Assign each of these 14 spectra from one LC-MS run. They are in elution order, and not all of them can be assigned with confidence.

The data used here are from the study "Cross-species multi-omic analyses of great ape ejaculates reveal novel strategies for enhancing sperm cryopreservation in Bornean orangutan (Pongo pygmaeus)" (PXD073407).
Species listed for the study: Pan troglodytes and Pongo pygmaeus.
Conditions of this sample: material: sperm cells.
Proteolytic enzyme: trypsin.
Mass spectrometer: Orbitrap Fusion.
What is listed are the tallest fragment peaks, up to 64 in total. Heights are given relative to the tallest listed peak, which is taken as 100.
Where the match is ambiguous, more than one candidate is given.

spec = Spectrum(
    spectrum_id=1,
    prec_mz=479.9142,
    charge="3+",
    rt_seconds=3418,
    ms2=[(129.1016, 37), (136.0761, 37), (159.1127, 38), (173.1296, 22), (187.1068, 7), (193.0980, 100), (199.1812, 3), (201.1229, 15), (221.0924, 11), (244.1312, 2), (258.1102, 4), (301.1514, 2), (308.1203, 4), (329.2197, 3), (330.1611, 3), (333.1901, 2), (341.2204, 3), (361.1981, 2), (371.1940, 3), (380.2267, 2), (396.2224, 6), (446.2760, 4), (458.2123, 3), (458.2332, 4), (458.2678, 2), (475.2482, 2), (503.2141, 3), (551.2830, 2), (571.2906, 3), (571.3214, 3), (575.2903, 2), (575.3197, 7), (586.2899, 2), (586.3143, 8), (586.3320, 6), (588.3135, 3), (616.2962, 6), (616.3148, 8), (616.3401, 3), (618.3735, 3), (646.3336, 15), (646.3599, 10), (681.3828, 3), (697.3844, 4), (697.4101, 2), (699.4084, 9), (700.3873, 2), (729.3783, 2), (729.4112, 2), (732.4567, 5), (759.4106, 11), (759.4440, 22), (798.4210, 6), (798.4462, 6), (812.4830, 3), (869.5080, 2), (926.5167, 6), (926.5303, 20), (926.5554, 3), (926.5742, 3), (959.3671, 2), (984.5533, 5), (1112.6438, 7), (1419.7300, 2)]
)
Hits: no reliable match

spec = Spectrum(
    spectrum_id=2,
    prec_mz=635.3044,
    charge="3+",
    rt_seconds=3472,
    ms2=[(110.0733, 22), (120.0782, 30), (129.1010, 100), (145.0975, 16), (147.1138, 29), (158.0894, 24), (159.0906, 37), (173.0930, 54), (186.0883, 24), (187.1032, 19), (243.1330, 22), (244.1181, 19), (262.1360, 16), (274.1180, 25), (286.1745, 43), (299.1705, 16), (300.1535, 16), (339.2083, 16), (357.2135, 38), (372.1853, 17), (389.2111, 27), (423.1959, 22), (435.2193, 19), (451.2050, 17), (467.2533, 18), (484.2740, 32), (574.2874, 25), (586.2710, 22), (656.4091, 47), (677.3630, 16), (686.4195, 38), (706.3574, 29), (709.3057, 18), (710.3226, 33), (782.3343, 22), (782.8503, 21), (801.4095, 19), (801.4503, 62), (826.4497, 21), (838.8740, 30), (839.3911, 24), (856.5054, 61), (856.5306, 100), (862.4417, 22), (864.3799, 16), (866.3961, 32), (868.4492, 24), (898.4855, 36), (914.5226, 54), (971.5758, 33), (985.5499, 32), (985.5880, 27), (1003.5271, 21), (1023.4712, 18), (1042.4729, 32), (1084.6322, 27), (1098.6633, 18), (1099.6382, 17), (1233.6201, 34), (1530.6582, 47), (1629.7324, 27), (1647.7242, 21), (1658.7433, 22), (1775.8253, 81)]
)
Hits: no confident match

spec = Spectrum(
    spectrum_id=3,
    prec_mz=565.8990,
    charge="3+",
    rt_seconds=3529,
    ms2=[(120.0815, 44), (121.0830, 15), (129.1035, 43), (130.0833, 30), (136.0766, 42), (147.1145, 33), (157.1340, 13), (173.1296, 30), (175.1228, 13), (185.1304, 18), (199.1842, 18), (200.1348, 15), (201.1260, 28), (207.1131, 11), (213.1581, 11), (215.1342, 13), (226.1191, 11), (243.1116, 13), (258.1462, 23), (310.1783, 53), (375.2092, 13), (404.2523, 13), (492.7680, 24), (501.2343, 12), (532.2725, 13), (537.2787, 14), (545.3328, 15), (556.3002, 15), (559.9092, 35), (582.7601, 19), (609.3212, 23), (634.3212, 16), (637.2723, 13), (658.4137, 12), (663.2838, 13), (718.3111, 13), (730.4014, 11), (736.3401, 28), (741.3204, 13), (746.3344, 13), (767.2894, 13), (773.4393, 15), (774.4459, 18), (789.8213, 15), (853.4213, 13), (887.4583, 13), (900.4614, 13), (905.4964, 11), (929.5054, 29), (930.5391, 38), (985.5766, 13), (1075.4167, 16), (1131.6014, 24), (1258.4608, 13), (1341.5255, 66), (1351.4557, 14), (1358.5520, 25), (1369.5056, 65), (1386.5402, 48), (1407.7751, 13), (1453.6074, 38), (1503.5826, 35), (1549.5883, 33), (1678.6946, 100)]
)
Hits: no confident match

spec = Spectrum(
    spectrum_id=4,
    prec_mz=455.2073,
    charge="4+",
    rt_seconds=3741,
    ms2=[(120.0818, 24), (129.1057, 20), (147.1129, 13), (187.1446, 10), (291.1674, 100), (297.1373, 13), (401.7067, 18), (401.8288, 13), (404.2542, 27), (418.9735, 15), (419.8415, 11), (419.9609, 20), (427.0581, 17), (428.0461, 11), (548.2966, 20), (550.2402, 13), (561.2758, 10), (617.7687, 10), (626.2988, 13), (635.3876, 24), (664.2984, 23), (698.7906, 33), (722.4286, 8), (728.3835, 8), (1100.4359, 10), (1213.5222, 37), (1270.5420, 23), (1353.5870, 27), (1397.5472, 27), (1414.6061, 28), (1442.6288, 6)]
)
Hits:
- GADFLVTEVENGGSLGSK with a calcium ion in place of two protons (+37.947 Da); the site is not settled (40%)
Fragment ions: 147.1129 = y_1, 291.1674 = y_3, 404.2542 = y_4, 548.2966 = y_6, 1213.5222 = b_11, 1270.5420 = b_12, 1414.6061 = b_14, 1397.5472 = b_14-NH3, 120.0818 = imm(F)

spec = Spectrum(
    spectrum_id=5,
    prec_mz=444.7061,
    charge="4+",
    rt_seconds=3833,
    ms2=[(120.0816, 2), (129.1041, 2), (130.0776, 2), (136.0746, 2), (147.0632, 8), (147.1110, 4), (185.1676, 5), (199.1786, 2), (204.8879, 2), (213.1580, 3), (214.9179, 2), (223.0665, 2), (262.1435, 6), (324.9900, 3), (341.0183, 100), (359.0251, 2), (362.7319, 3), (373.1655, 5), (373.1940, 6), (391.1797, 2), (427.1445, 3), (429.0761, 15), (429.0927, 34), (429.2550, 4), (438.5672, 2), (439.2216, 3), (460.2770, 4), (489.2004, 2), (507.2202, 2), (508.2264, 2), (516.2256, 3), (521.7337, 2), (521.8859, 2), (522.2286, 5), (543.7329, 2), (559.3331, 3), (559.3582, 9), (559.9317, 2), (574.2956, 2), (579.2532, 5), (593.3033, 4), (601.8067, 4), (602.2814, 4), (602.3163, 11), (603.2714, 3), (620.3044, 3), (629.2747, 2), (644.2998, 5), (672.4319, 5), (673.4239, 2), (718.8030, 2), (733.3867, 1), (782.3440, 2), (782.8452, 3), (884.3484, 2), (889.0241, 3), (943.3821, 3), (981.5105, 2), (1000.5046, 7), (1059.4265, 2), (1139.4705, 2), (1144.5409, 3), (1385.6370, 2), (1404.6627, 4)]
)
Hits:
- VIC(+57.02)FVDVSTLNVEDK with a calcium ion in place of two protons (+37.947 Da) (unlocalised) (40%)
Fragment ions: 147.1110 = y_1, 262.1435 = y_2, 391.1797 = y_3, 579.2532 = y_10^2, 782.3440 = y_13^2, 213.1580 = b_2, 373.1940 = b_3, 1385.6370 = b_12, 373.1655 = y_3-H2O, 1139.4705 = y_10-H2O, 185.1676 = a_2, 120.0816 = imm(F), 782.8452 = y_13^2 isotope

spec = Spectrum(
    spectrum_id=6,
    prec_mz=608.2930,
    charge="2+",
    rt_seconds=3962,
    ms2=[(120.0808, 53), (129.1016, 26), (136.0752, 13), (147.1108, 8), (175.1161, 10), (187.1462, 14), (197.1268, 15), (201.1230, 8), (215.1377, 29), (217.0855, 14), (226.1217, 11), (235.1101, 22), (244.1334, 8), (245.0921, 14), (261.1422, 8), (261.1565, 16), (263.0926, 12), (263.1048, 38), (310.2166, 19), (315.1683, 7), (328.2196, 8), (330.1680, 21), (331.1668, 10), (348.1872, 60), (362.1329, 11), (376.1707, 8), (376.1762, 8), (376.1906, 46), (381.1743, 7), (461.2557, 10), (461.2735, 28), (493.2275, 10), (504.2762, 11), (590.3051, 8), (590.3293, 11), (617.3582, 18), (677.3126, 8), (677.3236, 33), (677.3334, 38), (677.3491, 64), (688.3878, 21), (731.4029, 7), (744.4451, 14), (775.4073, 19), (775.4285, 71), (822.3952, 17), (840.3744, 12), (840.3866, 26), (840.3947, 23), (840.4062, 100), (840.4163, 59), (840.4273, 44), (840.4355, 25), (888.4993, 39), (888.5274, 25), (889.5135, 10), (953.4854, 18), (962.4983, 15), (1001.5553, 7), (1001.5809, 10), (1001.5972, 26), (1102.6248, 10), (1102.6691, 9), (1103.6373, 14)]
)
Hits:
- (+27.99)-SFLYSELSNK (45%)
- S(+27.99)FLYSELSNK (45%)
These differ only in where the modification sits.
Fragment ions, taking the likeliest candidate: 147.1108 = y_1, 261.1565 = y_2, 348.1872 = y_3, 461.2735 = y_4, 590.3051 = y_5, 677.3491 = y_6, 840.4062 = y_7, 953.4854 = y_8, 263.1048 = b_2, 376.1906 = b_3, 129.1016 = y_1-H2O, 244.1334 = y_2-NH3, 331.1668 = y_3-NH3, 330.1680 = y_6-H2O^2, 822.3952 = y_7-H2O, 245.0921 = b_2-H2O, 235.1101 = a_2, 315.1683 = int(LSN), 493.2275 = int(LYSE), 120.0808 = imm(F), 136.0752 = imm(Y)

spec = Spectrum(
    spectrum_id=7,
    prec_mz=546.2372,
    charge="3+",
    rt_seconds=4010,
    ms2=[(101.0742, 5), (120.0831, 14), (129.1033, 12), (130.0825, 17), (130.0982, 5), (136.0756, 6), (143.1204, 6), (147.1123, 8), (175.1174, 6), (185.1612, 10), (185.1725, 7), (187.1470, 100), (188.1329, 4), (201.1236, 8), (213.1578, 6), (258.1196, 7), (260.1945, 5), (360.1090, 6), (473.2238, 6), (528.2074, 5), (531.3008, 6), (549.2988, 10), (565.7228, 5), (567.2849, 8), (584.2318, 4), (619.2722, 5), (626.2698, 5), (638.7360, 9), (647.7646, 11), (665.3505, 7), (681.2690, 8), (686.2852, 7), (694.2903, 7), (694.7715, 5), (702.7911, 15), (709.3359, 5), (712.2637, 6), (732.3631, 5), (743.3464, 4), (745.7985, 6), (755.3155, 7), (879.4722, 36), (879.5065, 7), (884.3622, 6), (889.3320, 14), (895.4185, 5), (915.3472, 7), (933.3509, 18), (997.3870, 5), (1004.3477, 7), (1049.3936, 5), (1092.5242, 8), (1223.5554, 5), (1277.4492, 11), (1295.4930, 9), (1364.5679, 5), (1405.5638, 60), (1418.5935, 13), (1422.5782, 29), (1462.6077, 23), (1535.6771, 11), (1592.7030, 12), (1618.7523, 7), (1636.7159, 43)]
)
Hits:
- TIQFVDWC(+57.02)PTGFK, carrying a calcium ion in place of two protons (+37.947 Da) at an undetermined site (90%)
Fragment ions: 147.1123 = y_1, 549.2988 = y_5, 709.3359 = y_6, 895.4185 = y_7, 647.7646 = y_10^2, 1422.5782 = y_11, 1535.6771 = y_12, 129.1033 = y_1-H2O, 531.3008 = y_5-H2O, 565.7228 = y_9-NH3^2, 1405.5638 = y_11-NH3, 702.7911 = y_11-H2O^2, 187.1470 = a_2, 1636.7159 = prec, 120.0831 = imm(F)

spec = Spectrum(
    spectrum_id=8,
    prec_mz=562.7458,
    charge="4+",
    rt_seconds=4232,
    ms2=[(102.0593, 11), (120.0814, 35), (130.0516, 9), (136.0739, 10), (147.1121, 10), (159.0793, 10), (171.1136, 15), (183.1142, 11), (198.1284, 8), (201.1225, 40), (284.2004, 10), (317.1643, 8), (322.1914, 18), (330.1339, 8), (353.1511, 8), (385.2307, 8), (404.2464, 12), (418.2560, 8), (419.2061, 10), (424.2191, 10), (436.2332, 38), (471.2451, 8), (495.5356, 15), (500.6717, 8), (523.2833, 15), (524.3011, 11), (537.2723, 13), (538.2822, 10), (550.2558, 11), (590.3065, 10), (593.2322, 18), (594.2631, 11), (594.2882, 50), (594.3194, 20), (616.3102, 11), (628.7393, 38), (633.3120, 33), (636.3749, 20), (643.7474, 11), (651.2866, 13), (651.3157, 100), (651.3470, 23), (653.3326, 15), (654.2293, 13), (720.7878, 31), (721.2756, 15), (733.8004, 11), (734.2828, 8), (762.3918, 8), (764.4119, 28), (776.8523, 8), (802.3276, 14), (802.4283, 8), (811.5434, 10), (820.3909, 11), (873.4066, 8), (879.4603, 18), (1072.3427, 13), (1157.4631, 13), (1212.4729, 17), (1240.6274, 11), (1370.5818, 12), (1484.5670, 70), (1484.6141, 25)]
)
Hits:
- TPDGTENGDFLALDLGGTNFR plus a calcium ion in place of two protons (+37.947 Da), site not determined (40%)
Fragment ions: 322.1914 = y_2, 436.2332 = y_3, 537.2723 = y_4, 594.2882 = y_5, 651.3157 = y_6, 764.4119 = y_7, 1072.3427 = b_10, 1484.5670 = b_14, 419.2061 = y_3-NH3, 633.3120 = y_6-H2O, 317.1643 = y_6-H2O^2, 523.2833 = y_10-H2O^2, 653.3326 = y_12-H2O^2, 353.1511 = b_4-H2O, 171.1136 = a_2, 120.0814 = imm(F)

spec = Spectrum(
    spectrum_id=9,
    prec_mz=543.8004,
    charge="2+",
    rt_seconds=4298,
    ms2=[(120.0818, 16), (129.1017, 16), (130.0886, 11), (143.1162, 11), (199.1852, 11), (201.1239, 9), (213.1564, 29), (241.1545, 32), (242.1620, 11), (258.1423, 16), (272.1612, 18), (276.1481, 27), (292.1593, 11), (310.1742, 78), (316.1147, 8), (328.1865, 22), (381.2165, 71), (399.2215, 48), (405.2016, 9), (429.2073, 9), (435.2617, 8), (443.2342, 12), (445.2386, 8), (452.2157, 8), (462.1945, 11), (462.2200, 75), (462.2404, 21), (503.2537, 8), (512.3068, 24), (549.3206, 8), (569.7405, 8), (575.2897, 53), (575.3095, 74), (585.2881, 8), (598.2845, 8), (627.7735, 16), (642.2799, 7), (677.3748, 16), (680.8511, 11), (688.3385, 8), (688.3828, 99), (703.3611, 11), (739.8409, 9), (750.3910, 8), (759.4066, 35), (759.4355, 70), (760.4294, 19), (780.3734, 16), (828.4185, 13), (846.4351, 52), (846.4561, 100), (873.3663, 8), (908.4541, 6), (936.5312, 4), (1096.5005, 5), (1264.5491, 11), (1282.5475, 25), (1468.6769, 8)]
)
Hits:
- (+27.99)-LVSALIGEEK (90%)
Order not shown by the fragments: L1-V2, E8-K10
Fragment ions: 405.2016 = y_3, 462.2200 = y_4, 575.3095 = y_5, 688.3828 = y_6, 759.4355 = y_7, 846.4561 = y_8, 241.1545 = b_2, 328.1865 = b_3, 399.2215 = b_4, 512.3068 = b_5, 129.1017 = y_1-H2O, 130.0886 = y_1-NH3, 258.1423 = y_2-H2O, 310.1742 = b_3-H2O, 381.2165 = b_4-H2O, 213.1564 = a_2, 272.1612 = int(SAL), 316.1147 = int(GEE)

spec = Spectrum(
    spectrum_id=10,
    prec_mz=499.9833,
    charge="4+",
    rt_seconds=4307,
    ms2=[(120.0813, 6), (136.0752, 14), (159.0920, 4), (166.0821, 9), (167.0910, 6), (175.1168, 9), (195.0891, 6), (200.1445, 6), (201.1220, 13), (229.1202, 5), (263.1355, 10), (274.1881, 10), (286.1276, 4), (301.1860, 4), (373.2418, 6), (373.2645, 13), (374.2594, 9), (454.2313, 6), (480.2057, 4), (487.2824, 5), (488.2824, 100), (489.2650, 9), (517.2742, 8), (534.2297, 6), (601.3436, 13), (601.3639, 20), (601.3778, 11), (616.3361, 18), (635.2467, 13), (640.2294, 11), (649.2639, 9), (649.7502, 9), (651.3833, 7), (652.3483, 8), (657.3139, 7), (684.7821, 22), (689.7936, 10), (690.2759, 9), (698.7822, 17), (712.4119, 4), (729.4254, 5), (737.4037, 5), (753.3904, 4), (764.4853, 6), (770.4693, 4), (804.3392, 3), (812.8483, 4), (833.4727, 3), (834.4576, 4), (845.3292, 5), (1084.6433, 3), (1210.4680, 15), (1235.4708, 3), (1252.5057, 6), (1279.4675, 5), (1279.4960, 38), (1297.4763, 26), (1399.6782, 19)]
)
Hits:
- GHYTEGAELVDSVLDVVR plus a calcium ion in place of two protons (+37.947 Da), site not determined (90%)
Fragment ions: 175.1168 = y_1, 274.1881 = y_2, 488.2824 = y_4, 601.3639 = y_5, 301.1860 = y_5^2, 195.0891 = b_2, 845.3292 = b_8, 1210.4680 = b_11, 1297.4763 = b_12, 649.2639 = b_12^2, 698.7822 = b_13^2, 812.8483 = b_15^2, 1279.4960 = b_12-H2O, 689.7936 = b_13-H2O^2, 167.0910 = a_2, 201.1220 = int(LD-CO), 229.1202 = int(LD), 136.0752 = imm(Y)

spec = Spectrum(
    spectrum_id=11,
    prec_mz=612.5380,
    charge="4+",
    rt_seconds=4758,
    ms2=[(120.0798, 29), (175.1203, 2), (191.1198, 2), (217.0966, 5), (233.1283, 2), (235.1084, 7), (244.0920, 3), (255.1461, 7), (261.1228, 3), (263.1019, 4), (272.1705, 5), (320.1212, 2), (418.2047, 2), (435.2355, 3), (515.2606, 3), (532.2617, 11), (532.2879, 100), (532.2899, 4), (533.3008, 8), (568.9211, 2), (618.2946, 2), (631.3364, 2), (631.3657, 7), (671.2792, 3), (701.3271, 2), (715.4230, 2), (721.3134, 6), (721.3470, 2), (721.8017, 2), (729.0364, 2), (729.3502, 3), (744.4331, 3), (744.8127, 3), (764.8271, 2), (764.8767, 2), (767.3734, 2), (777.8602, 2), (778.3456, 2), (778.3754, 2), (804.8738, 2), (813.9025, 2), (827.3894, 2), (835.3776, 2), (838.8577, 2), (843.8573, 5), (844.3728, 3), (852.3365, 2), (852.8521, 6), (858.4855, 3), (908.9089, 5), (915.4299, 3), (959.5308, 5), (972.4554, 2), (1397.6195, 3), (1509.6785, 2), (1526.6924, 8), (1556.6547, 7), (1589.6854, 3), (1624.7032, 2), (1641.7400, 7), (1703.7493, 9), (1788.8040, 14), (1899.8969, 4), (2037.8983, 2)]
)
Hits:
- FDGALNVDLTEFQTNLVPYPR + a calcium ion in place of two protons (+37.947 Da) (site open) (90%)
Fragment ions: 175.1203 = y_1, 272.1705 = y_2, 435.2355 = y_3, 532.2879 = y_4, 631.3657 = y_5, 744.4331 = y_6, 858.4855 = y_7, 959.5308 = y_8, 701.3271 = y_11^2, 915.4299 = y_15^2, 972.4554 = y_16^2, 263.1019 = b_2, 320.1212 = b_3, 618.2946 = b_6, 1589.6854 = b_14, 1703.7493 = b_15, 255.1461 = y_2-NH3, 418.2047 = y_3-NH3, 515.2606 = y_4-NH3, 235.1084 = a_2, 233.1283 = int(PY-CO), 244.0920 = int(DGA), 261.1228 = int(PY), 120.0798 = imm(F)

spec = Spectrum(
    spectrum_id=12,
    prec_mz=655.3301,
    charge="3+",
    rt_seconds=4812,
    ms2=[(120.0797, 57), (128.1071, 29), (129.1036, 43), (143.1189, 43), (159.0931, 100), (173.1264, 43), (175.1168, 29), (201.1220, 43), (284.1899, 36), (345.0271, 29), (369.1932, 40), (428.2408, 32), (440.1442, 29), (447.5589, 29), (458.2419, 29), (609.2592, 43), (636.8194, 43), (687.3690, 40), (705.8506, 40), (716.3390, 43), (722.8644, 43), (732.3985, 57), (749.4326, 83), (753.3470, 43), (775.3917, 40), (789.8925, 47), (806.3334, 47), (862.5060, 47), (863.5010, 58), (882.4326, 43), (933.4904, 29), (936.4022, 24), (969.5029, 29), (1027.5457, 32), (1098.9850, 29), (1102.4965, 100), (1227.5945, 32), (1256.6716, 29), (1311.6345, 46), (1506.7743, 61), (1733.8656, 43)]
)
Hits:
- VTWAPPPSIDLTNFLVR, carrying a calcium ion in place of two protons (+37.947 Da) at an undetermined site (40%)
Fragment ions: 175.1168 = y_1, 749.4326 = y_6, 862.5060 = y_7, 1506.7743 = y_13, 882.4326 = y_15^2, 201.1220 = b_2, 458.2419 = b_4, 1102.4965 = b_10, 732.3985 = y_6-NH3, 369.1932 = b_3-H2O, 173.1264 = a_2, 120.0797 = imm(F), 159.0931 = imm(W)

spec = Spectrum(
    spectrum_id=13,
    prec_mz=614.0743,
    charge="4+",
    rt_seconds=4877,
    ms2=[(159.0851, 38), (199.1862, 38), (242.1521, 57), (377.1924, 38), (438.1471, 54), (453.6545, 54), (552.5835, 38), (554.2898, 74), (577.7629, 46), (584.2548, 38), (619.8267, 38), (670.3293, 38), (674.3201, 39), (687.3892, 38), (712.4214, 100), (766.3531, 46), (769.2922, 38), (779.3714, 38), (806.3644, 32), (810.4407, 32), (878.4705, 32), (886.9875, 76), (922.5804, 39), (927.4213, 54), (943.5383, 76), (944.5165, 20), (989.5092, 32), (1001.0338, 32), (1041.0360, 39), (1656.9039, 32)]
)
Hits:
- LQNPDLDSEALLALPLPQLVQK and a potassium ion in place of a proton (+37.956 Da), position not fixed by the fragments (40%)
Fragment ions: 712.4214 = y_6, 922.5804 = y_8, 886.9875 = y_16^2, 943.5383 = y_17^2, 1001.0338 = y_18^2, 242.1521 = b_2, 878.4705 = y_16-NH3^2, 1041.0360 = y_19-NH3^2

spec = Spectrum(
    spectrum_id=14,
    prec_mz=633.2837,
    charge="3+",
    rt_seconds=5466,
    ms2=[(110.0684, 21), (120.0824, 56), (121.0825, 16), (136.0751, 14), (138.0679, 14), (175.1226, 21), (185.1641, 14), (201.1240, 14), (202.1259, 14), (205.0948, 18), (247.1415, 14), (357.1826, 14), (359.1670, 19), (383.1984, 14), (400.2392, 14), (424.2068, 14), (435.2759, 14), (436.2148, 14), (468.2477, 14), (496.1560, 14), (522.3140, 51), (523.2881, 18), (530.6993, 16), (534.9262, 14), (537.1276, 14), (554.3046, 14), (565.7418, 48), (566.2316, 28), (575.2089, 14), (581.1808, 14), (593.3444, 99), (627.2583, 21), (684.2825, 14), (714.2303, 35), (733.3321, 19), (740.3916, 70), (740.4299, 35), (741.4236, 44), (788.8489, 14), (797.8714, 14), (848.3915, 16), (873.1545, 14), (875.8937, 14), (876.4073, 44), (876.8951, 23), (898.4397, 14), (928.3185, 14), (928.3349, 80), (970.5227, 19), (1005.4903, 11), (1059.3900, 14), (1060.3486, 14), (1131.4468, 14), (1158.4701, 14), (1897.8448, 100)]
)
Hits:
- FGVEQDVDMVFASFIR + a potassium ion in place of a proton (+37.956 Da) (site open) (90%)
Fragment ions: 435.2759 = y_3, 593.3444 = y_5, 970.5227 = y_8, 733.3321 = y_12^2, 875.8937 = y_15^2, 205.0948 = b_2, 928.3349 = b_8, 1059.3900 = b_9, 1158.4701 = b_10, 788.8489 = y_13-H2O^2, 120.0824 = imm(F)